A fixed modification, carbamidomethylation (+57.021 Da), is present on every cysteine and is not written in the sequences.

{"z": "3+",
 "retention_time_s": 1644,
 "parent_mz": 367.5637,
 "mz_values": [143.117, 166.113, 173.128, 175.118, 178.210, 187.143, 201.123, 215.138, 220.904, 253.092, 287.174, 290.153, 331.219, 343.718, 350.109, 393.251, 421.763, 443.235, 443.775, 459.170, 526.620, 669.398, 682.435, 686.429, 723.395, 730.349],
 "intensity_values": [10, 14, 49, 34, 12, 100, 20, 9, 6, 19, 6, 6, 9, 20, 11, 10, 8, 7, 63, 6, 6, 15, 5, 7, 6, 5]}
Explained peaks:
y2++ 166.113
internal-TV-CO 173.128
y1 175.118
a2 187.143
internal-TV 201.123
b2 215.138
y4++ 287.174
y2 331.219
y5++ 343.718
y6++ 393.251
y3-NH3 443.235
y7++ 443.775
y5-NH3 669.398
y5 686.429
Possible identities:
- TITVLIERR (confidence 99%)
Precursor error: -1.9 ppm
Bonds covered: 6 of 8
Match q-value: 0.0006
Measured neutral mass: 1099.669 Da

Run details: The proteins had been digested by trypsin. Fragment spectra were generated by HCD and measured on Orbitrap Fusion Lumos.